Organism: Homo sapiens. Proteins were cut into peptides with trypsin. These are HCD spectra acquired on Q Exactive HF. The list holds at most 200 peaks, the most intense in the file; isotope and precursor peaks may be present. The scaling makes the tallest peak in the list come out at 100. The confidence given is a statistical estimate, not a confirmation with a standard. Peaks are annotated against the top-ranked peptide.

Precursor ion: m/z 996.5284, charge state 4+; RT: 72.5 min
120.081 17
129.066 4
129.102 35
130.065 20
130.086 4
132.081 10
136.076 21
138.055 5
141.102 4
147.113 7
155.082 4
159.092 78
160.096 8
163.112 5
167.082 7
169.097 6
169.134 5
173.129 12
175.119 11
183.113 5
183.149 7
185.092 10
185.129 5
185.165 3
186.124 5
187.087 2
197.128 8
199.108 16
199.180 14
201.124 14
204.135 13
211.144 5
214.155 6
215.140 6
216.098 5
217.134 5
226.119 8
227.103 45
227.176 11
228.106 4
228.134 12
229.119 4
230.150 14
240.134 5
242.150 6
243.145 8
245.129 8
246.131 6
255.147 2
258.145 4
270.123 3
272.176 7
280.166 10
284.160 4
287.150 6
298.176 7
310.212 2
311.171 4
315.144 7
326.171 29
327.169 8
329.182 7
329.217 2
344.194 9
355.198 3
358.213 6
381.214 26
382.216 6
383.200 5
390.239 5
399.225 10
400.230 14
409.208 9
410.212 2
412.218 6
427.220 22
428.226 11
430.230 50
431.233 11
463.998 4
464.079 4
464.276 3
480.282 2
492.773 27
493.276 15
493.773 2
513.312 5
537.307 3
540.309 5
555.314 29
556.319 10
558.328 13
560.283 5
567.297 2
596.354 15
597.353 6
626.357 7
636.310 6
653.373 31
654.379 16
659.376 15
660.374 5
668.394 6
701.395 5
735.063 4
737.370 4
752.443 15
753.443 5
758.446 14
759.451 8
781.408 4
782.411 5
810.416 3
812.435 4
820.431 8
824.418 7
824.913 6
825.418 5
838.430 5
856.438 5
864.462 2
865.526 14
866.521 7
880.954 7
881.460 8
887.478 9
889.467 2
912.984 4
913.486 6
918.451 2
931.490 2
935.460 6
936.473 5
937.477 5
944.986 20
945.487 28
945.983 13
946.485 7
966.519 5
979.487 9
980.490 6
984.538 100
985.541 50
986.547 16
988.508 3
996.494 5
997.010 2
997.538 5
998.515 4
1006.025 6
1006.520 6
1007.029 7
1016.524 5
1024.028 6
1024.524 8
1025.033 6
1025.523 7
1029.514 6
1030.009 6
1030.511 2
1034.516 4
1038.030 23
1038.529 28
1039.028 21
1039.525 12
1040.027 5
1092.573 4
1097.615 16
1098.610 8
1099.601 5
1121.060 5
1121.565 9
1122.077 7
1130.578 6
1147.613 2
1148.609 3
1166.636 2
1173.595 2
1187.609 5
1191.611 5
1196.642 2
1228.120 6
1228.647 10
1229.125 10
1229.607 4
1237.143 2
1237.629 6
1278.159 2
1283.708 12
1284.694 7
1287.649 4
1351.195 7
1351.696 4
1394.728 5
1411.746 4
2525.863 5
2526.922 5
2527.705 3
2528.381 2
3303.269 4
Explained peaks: 147.113 y1 +K, 204.135 y2 +G, 430.230 y4 +PE, 558.328 y5 +K, 659.376 y6 +T, 758.446 y7 +V, 887.478 y8 +E, 984.538 y9 +P, 492.773 y9^2, 1097.615 y10 +L, 1283.708 y11 +W, 1411.746 y12 +Q, 931.490 y24^3, 243.145 b2 +KN, 344.194 b3 +T, 701.395 b6 +PFL, 864.462 b7 +Y, 979.487 b8 +D, 1092.573 b9 +L, 824.418 b14^2, 880.954 b15^2 +L, 944.986 b16^2 +Q, 1038.030 b17^2 +W, 1237.143 b21^2, 129.102 y1-H2O, 130.086 y1-NH3, 186.124 y2-H2O, 412.218 y4-H2O, 540.309 y5-H2O, 966.519 y9-H2O, 1394.728 y12-NH3, 226.119 b2-NH3, 327.169 b3-NH3, 1029.514 b17-NH3^2, 1121.060 b19-H2O^2, 1121.565 b19-NH3^2, 1228.120 b21-H2O^2, 1278.159 b22-NH3^2, 167.082 internal-PS-H2O, 173.129 internal-SL-CO, 183.113 internal-SL-H2O, 183.149 internal-LP-CO, 185.092 internal-PS, 185.129 internal-AL, 197.128 internal-LT-H2O, 199.108 internal-TP, 201.124 internal-SL, 211.144 internal-LP, 214.155 internal-LQ-CO, 215.140 internal-LT, 216.098 internal-NT, 217.134 internal-PF-CO, 227.103 internal-PE, 228.134 internal-VQ, 229.119 internal-DL, 230.150 internal-TK, 242.150 internal-LQ, 245.129 internal-PF, 280.166 internal-PSL-H2O, 287.150 internal-QW-CO, 298.176 internal-PSL, 311.171 internal-TVQ-H2O, 315.144 internal-QW, 326.171 internal-PEV, 329.182 internal-TVQ, 329.217 internal-VTK, 355.198 internal-KPE, 358.213 internal-PFL, 399.225 internal-PSLT, 427.220 internal-PEVT, 555.314 internal-PEVTK, 120.081 immonium F, 136.076 immonium Y, 159.092 immonium W, 160.096 immonium W M+1, 228.106 internal-PE M+1, 428.226 internal-PEVT M+1, 431.233 y4 M+1, 493.276 y9^2 M+1, 493.773 y9^2 M+2, 556.319 internal-PEVTK M+1, 660.374 y6 M+1, 759.451 y7 M+1, 824.913 b14^2 M+1, 825.418 b14^2 M+2, 881.460 b15^2 M+1, 945.487 b16^2 M+1, 945.983 b16^2 M+2, 946.485 b16^2 M+3, 980.490 b8 M+1, 985.541 y9 M+1, 986.547 y9 M+2, 1030.009 b17-NH3^2 M+1, 1030.511 b17-NH3^2 M+2, 1038.529 b17^2 M+1, 1039.028 b17^2 M+2, 1039.525 b17^2 M+3, 1098.610 y10 M+1, 1122.077 b19-NH3^2 M+1
Match: KNTPFLYDLVM[Oxidation]THALQWPSLTVQWLPEVTKPEGK
Confidence: confident
Monoisotopic mass: 3982.0703 Da
Precursor mass error: +3.6 ppm
Share of listed intensity explained: 67%
Bond coverage: 23 of 33
Protein match: Histone-binding protein RBBP7 (RBBP7, Q16576)
Location: 25-58
Protein's organism: Homo sapiens
Residues whose order the peaks leave open: K1-N2, P4-L6, M11-A14, P18-T21, P31-E32